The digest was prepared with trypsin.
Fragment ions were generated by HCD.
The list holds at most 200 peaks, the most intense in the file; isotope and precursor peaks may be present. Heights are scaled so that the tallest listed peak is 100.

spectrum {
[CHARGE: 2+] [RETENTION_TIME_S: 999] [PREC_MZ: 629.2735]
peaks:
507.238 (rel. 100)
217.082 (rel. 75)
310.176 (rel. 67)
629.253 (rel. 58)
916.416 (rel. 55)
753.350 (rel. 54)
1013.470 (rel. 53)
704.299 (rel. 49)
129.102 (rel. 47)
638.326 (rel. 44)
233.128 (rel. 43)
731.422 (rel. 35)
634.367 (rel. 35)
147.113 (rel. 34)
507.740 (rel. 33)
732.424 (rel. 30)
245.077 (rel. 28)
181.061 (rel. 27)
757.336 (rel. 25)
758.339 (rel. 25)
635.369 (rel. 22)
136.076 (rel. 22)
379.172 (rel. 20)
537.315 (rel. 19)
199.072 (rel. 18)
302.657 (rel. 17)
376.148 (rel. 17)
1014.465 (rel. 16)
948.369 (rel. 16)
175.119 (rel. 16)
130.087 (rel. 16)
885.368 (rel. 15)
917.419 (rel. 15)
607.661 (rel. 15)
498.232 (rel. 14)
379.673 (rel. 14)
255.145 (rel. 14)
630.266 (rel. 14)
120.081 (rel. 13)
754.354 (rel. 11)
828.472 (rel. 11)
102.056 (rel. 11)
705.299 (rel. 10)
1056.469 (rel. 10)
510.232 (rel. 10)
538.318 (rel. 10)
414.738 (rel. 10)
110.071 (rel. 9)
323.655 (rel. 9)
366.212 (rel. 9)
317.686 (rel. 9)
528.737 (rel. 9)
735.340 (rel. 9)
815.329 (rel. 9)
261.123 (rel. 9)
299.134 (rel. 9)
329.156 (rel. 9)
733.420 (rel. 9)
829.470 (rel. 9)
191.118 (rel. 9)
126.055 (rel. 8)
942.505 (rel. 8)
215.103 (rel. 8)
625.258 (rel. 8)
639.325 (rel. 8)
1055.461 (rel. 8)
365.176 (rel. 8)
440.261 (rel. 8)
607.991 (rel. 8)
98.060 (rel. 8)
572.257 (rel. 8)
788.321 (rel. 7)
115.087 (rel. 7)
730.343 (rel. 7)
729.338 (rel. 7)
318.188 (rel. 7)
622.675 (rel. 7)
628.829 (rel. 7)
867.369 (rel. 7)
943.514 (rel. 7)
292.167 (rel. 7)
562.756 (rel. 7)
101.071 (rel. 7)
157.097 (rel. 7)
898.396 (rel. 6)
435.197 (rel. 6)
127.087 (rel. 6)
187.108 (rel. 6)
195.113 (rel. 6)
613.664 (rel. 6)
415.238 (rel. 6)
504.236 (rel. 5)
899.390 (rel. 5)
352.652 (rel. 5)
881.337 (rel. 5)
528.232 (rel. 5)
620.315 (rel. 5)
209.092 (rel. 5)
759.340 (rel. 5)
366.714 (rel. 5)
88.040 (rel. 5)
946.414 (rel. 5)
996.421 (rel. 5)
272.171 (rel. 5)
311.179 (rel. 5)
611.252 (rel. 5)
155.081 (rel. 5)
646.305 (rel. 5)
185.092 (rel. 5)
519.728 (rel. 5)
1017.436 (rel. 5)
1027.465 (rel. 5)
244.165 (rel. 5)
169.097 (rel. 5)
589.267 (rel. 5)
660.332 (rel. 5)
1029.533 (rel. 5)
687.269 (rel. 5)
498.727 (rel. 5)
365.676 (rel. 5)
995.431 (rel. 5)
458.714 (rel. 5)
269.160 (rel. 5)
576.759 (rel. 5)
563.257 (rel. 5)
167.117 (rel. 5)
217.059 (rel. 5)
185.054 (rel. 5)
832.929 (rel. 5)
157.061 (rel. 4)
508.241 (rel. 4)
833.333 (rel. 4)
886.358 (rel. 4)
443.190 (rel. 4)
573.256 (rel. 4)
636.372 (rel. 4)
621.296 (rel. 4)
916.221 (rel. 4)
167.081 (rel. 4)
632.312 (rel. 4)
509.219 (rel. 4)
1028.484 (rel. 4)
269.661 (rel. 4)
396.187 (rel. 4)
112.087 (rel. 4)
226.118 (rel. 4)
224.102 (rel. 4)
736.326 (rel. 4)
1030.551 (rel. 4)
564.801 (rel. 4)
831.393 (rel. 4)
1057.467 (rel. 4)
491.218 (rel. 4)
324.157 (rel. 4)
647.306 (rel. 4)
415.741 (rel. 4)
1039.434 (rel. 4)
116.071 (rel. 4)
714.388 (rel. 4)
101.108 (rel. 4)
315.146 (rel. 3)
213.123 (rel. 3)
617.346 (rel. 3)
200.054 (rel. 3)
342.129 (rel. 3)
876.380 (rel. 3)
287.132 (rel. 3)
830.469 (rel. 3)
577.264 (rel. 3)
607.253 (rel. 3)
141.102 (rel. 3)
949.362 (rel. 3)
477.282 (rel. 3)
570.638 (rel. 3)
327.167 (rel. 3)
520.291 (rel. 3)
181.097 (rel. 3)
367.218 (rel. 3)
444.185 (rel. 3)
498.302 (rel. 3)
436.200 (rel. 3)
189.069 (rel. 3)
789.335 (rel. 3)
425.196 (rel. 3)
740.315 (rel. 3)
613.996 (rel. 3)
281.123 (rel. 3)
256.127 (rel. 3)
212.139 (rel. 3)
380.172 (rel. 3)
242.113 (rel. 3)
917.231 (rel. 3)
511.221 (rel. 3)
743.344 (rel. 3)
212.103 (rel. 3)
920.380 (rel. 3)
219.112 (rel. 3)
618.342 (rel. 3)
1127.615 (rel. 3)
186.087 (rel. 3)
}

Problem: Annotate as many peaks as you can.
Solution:
m/z 147.113: y1
m/z 310.176: y2
m/z 638.326: y5
m/z 753.350: y6
m/z 916.416: y7
m/z 458.714: y7++
m/z 1013.470: y8
m/z 507.238: y8++
m/z 245.077: b2
m/z 342.129: b3
m/z 948.369: b8
m/z 129.102: y1-H2O
m/z 130.087: y1-NH3
m/z 292.167: y2-H2O
m/z 620.315: y5-H2O
m/z 621.296: y5-NH3
m/z 735.340: y6-H2O
m/z 736.326: y6-NH3
m/z 498.232: y8-H2O++
m/z 498.727: y8-NH3++
m/z 562.756: y9-H2O++
m/z 815.329: b7-H2O
m/z 88.040: a1
m/z 217.082: a2
m/z 920.380: a8
m/z 233.128: internal PY-CO
m/z 261.123: internal PY
m/z 329.156: internal DGR
m/z 376.148: internal PYD
m/z 435.197: internal RDY
m/z 444.185: internal DGRD
m/z 704.299: internal PYDGRD
m/z 101.108: immonium K
m/z 102.056: immonium E
m/z 112.087: immonium R-NH3
m/z 136.076: immonium Y
m/z 311.179: y2 isotope
m/z 436.200: internal RDY isotope
m/z 507.740: y8++ isotope
m/z 508.241: y8++ 2nd isotope
m/z 563.257: y9-H2O++ isotope
m/z 639.325: y5 isotope
m/z 705.299: internal PYDGRD isotope
m/z 754.354: y6 isotope
m/z 917.419: y7 isotope
m/z 1014.465: y8 isotope

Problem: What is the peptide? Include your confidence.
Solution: DEPYDGRDYK
Confidence in the match: very high
Competing matches: none

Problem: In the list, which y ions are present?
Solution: y1, y2, y5, y6, y7 and y8.

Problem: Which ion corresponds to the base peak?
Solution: mz=507.238; ion=y8++; description=the last 8 residues (PYDGRDYK), charge 2+

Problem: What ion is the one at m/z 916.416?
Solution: m/z 916.416, ion y7, the last 7 residues (YDGRDYK), charge 1+.